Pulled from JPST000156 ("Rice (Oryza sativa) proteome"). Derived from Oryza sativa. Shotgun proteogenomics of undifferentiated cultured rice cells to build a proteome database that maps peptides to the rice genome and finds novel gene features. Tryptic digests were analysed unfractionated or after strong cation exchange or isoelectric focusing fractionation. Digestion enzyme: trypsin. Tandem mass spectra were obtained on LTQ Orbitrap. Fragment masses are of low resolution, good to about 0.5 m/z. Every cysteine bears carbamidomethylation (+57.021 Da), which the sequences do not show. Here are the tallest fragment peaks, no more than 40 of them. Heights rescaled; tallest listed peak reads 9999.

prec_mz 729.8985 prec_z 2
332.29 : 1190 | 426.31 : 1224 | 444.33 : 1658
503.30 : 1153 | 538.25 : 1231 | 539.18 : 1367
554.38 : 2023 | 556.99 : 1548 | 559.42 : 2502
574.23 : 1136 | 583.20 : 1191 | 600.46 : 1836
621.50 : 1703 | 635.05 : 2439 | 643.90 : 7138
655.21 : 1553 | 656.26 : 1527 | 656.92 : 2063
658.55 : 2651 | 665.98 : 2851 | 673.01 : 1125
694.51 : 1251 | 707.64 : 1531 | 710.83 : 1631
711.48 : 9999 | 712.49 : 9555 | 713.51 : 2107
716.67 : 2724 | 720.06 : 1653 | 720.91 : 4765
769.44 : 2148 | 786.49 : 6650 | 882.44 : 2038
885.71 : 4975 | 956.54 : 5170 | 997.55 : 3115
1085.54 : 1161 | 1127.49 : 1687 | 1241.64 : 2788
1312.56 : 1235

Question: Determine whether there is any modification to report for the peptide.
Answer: No, there is none to report.

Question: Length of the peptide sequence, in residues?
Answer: Number of residues: 14.

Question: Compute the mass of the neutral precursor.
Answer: Taking the proton mass 1.00728 off the m/z and then multiplying by 2 gives 1457.782 Da.

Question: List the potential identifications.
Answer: TASNEAVQVNIGKK
How sure: confident, 99%

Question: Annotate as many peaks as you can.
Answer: 332.29 y3; 503.30 b5; 559.42 y5; 574.23 b6; 600.46 y11²⁺; 635.05 y12-H2O²⁺; 643.90 y12²⁺; 655.21 b7-H2O; 656.92 b13²⁺; 658.55 y6; 720.91 parent-H2O²⁺; 769.44 y7-NH3; 786.49 y7; 882.44 b9-H2O; 885.71 y8; 956.54 y9; 997.55 b10-NH3; 1085.54 y10; 1127.49 b11; 1312.56 b13

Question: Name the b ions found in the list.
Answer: b5, b6, b11 and b13.

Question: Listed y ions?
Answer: y3, y5, y6, y7, y8, y9, y10, y11 and y12.

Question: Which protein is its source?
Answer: Eukaryotic translation initiation factor isoform 4E-2 (Os10g0467600, P48600), residues 161 to 174.

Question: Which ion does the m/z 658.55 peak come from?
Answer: It is y6 at m/z 658.55: the last 6 residues (VNIGKK), charge 1+.